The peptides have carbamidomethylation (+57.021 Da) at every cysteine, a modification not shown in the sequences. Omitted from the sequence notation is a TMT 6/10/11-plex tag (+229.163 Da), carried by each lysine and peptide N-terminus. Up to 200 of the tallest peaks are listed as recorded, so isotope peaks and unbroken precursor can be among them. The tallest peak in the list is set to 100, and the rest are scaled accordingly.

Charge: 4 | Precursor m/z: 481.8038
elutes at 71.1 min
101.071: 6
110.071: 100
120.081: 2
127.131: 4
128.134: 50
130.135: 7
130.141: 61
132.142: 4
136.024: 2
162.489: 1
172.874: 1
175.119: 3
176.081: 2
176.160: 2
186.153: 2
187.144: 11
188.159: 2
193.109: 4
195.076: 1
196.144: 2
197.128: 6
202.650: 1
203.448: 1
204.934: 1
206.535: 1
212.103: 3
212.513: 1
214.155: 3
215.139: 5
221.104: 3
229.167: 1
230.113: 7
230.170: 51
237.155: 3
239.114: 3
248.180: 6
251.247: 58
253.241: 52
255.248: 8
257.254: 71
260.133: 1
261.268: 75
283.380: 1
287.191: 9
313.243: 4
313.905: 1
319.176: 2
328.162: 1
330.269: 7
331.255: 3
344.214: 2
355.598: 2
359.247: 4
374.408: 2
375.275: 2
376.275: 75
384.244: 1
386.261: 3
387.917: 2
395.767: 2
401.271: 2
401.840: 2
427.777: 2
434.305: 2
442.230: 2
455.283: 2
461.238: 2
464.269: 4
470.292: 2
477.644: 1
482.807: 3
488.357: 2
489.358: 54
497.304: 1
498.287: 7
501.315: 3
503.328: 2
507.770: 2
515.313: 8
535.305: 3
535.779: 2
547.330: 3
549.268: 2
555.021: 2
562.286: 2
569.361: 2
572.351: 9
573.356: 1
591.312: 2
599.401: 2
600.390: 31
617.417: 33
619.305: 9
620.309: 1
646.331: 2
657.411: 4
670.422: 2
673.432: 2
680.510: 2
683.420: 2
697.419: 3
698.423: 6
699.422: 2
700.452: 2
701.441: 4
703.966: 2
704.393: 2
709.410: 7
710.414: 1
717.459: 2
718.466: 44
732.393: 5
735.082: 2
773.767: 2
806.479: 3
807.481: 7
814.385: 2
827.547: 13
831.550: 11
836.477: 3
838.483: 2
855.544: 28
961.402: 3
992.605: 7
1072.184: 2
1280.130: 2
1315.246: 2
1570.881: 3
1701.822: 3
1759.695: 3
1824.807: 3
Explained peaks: 376.28 -> y1, 489.36 -> y2, 617.42 -> y3, 718.47 -> y4, 831.55 -> y5, 287.19 -> b1, 384.24 -> b2, 498.29 -> b3, 855.54 -> b4, 992.61 -> b5, 547.33 -> b6++, 359.25 -> y1-NH3, 600.39 -> y3-NH3, 700.45 -> y4-H2O, 701.44 -> y4-NH3, 470.29 -> a3, 827.55 -> a4, 187.14 -> TL-CO internal, 197.13 -> TL-H2O internal, 212.10 -> PN internal, 215.14 -> TL internal, 221.10 -> HT-H2O internal, 230.11 -> TQ internal, 239.11 -> HT internal, 569.36 -> PNK internal, 710.41 -> NKHT internal, 101.07 -> Q immonium, 110.07 -> H immonium, 230.17 -> tag ion, 127.13 -> tag reporter, 128.13 -> tag reporter, 130.14 -> tag reporter, 130.14 -> tag reporter
Proposed peptides:
1) GPNKHTLTQIK - firm, 99%
Precursor mass error: -0.7 ppm
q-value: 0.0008
Protein: T-complex protein 1 subunit zeta (MGAL_10B007667, A0A8B6F9J1)
Residues: 378-388
Observed mass: 1923.186 Da

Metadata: The sample comes from Mytilus galloprovincialis. Recorded for this sample: run type: fraction series; material: gills; mixed conditions: control, solvent control (acetone) and TDCPP 10 µg/L at 7 and 28 days; extract: high pH reversed-phase peptide fraction; fraction: fraction 8. The peptides come from proteins digested with trypsin. Mass spectrometer: LTQ Orbitrap Elite.